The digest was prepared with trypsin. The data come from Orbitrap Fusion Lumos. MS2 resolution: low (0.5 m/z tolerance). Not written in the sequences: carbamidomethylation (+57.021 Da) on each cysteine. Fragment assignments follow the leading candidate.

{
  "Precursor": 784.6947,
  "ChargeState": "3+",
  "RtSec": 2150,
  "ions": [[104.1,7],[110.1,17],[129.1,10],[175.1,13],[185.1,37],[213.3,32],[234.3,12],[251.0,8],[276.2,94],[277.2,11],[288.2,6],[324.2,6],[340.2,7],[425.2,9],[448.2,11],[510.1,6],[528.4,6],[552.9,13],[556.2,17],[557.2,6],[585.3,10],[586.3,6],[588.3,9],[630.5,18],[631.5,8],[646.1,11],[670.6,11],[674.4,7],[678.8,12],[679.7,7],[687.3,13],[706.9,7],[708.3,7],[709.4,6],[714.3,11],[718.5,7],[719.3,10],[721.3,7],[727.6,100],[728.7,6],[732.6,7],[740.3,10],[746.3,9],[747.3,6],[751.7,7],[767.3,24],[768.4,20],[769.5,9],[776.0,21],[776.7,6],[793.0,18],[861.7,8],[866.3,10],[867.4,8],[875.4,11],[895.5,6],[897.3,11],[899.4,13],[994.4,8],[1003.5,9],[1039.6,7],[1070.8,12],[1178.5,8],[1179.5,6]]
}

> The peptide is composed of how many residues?
21 residues in total.

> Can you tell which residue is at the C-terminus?
R, that is, arginine.

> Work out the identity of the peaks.
imm. M	104.1
imm. H	110.1
y1	175.1
a2	185.1
b2	213.3
y2	276.2
y4	448.2
y10-H2O²⁺	552.9
y5	585.3
y11²⁺	630.5
y12²⁺	678.8
y19³⁺	714.3
y13-H2O²⁺	718.5
y13²⁺	727.6
y20³⁺	751.7
y14²⁺	793.0
y15²⁺	861.7
y8	866.3
b16-H2O²⁺	875.4
y16²⁺	897.3
b8	899.4
y9	994.4
y19²⁺	1070.8

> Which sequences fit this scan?
VLMTDAHMPPHQQGSHHGDTR
Match probability: 99%
Alternative assignments: none

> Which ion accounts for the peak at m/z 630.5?
Peak m/z 630.5 -> y11²⁺: the last 11 residues (HQQGSHHGDTR), charge 2+.

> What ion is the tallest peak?
The ion y13²⁺ gives the peak at m/z 727.6; it corresponds to the last 13 residues (PPHQQGSHHGDTR), charge 2+.

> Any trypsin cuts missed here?
No missed cleavages.